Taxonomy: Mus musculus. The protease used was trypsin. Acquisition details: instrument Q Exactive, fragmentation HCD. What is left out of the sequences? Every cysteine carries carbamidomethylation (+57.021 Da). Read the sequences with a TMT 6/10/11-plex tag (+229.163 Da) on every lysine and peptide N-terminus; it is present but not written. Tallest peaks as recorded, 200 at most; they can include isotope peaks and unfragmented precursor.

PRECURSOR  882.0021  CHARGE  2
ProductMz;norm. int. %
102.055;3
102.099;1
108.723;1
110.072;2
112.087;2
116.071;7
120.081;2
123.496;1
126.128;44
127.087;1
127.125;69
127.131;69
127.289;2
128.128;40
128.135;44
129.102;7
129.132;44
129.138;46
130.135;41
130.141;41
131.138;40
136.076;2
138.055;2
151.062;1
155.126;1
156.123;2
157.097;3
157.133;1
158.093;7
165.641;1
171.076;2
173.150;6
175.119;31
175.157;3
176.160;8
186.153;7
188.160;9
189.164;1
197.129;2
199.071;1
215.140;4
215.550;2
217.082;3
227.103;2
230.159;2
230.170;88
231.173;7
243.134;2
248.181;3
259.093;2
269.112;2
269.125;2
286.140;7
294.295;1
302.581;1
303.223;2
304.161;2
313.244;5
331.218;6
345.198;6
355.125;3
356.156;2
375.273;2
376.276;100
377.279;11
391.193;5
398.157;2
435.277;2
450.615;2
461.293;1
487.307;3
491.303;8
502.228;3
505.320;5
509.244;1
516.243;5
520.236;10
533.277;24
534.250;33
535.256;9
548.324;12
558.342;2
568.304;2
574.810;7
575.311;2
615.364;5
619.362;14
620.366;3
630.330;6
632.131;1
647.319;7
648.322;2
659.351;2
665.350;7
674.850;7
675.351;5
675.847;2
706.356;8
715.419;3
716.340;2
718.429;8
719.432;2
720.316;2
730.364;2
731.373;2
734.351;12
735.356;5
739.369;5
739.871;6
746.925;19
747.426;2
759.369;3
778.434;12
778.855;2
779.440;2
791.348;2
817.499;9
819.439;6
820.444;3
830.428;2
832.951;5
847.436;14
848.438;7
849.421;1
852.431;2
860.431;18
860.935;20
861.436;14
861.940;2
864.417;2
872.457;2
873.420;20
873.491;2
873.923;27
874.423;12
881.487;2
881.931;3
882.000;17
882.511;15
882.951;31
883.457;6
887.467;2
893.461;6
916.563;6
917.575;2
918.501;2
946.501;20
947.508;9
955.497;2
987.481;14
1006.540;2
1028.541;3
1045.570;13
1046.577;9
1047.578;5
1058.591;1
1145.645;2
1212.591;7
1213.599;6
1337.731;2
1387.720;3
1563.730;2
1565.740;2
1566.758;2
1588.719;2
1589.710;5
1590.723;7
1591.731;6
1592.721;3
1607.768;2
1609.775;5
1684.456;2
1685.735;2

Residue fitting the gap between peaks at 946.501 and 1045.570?
The observed gap, 99.069, agrees with the residue mass of valine (V), 99.068.

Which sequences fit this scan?
TSDNSIVVVAGN(+0.98)K - 99%

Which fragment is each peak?
126.128 -> reporter ion, 127.125 -> reporter ion, 127.131 -> reporter ion, 128.128 -> reporter ion, 128.135 -> reporter ion, 129.132 -> reporter ion, 129.138 -> reporter ion, 130.135 -> reporter ion, 130.141 -> reporter ion, 131.138 -> reporter ion, 230.170 -> tag ion, 231.173 -> tag ion+i, 303.223 -> a_1, 331.218 -> b_1, 376.276 -> y_1, 377.279 -> y_1+i, 491.303 -> y_2, 533.277 -> b_3, 548.324 -> y_3, 619.362 -> y_4, 620.366 -> y_4+i, 647.319 -> b_4, 648.322 -> b_4+i, 706.356 -> a_5, 716.340 -> b_5-H2O, 718.429 -> y_5, 719.432 -> y_5+i, 734.351 -> b_5, 735.356 -> b_5+i, 817.499 -> y_6, 819.439 -> a_6, 820.444 -> a_6+i, 847.436 -> b_6, 848.438 -> b_6+i, 873.491 -> precursor-NH3²⁺, 882.000 -> precursor²⁺, 916.563 -> y_7, 946.501 -> b_7, 947.508 -> b_7+i, 1028.541 -> b_8-NH3, 1045.570 -> b_8, 1046.577 -> b_8+i, 1047.578 -> b_8+2i, 1387.720 -> b_12

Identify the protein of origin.
Myosin-binding protein C, fast-type (Mybpc2, Q5XKE0), residues 544 to 556.

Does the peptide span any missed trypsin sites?
There are none.

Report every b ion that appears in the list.
b1, b3, b4, b5, b6, b7, b8 and b12.

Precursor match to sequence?
Calculation gives m/z 882.0012, hence an error of +1.0 ppm.